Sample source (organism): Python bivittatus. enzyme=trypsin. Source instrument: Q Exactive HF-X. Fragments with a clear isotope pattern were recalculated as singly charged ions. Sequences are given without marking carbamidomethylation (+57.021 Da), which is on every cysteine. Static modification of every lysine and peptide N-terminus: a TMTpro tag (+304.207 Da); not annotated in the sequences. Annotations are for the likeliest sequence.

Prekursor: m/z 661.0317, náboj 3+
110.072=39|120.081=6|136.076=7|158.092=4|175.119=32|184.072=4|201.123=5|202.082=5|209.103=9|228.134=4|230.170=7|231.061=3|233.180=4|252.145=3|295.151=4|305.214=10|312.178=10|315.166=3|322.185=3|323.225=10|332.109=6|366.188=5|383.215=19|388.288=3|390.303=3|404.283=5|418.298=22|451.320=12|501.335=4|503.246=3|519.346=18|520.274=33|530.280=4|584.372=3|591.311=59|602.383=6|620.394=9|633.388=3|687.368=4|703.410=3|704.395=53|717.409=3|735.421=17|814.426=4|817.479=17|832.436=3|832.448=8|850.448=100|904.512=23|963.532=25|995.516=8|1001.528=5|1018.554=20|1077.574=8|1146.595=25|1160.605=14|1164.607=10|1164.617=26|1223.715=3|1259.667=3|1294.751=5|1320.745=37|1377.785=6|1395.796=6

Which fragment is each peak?
850.45 is b5 | 591.31 is y5 | 704.40 is y6 | 110.07 is imm. H | 520.27 is y4 | 175.12 is y1 | 1146.60 is b8-18 | 963.53 is b6 | 904.51 is y8 | 418.30 is b1 | 1018.55 is y9 | 383.22 is y3 | 519.35 is b2 | 817.48 is y7 | 735.42 is b4 | 312.18 is y2 | 305.21 is cleaved tag | 1164.61 is b8 | 620.39 is b3 | 209.10 is int(AH) | 1077.57 is b7 | 332.11 is int(TDD) | 602.38 is b3-18 | 366.19 is y3-17 | 1001.53 is y9-17 | 201.12 is int(SL) | 202.08 is int(NS) | 295.15 is y2-17 | 184.07 is int(NS-18) | 158.09 is y1-17 | 228.13 is int(LN) | 501.34 is b2-18 | 687.37 is y6-17 | 503.25 is y4-17 | 832.44 is b5-18 | 231.06 is int(DD) | 390.30 is a1 | 322.19 is int(IAH) | 717.41 is b4-18 | 315.17 is int(LNS)

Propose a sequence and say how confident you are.
LTTDDLNSLIAHAHR
Match confidence: very high, 99%
Other candidates: none

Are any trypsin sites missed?
None present.

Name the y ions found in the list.
y1, y2, y3, y4, y5, y6, y7, y8 and y9.

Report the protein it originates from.
MICOS complex subunit MIC60 (IMMT, A0A9F2RAL8), residues 400 to 414.

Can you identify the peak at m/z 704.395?
The ion y6 gives the peak at m/z 704.395; it corresponds to the last 6 residues (IAHAHR), charge 1+.